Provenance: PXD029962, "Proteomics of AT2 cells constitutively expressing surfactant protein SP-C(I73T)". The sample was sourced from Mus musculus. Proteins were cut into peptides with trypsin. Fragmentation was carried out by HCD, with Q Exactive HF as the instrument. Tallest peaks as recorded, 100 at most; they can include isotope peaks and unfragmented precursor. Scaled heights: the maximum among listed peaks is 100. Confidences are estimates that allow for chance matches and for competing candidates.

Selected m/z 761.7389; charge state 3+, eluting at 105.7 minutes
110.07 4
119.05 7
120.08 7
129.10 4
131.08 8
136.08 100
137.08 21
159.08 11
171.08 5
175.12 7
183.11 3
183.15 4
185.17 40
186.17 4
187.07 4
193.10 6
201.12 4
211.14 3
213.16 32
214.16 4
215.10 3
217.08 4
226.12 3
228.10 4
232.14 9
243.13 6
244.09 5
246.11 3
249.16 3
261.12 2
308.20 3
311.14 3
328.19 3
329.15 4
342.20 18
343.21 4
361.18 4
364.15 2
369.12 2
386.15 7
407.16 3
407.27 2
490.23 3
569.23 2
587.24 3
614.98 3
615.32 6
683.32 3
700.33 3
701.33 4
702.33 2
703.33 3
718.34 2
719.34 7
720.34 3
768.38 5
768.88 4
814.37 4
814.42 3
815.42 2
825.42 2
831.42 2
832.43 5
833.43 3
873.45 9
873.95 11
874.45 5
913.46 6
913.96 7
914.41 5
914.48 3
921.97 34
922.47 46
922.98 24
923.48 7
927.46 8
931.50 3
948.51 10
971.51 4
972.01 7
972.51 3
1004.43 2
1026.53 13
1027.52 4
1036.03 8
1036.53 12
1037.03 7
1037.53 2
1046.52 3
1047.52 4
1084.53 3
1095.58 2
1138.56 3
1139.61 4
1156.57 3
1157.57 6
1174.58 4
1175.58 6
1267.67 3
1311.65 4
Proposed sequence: VLEVPPIVYLRQEQEEEGR
Match confidence: very strong
Monoisotopic mass: 2282.1907 Da
Precursor mass error: +1.8 ppm
Bonds covered: 10 of 18
Organism: Mus musculus
Stretches of unproven order: V1-L2, P6-I7, V8-R11, Q12-E15
Labelled peaks:
  136.08 imm. Y
  137.08 imm. Y isotope
  159.08 int EG-CO
  175.12 y1
  183.15 int PI-CO
  185.17 a2
  186.17 a2 isotope
  187.07 int EG
  211.14 int PI
  213.16 b2
  214.16 b2 isotope
  232.14 y2
  243.13 int LE
  308.20 int PPI
  342.20 b3
  343.21 b3 isotope
  361.18 y3
  407.27 int VPPI
  490.23 y4
  768.38 y12 2+
  768.88 y12 2+ isotope
  873.45 y14 2+
  873.95 y14 2+ isotope
  874.45 y14 2+ 2nd isotope
  913.46 y15-NH3 2+
  913.96 y15-NH3 2+ isotope
  921.97 y15 2+
  922.47 y15 2+ isotope
  922.98 y15 2+ 2nd isotope
  923.48 y15 2+ 3rd isotope
  971.51 y16 2+
  972.01 y16 2+ isotope
  972.51 y16 2+ 2nd isotope
  1004.43 y8
  1036.03 y17 2+
  1036.53 y17 2+ isotope
  1037.03 y17 2+ 2nd isotope
  1037.53 y17 2+ 3rd isotope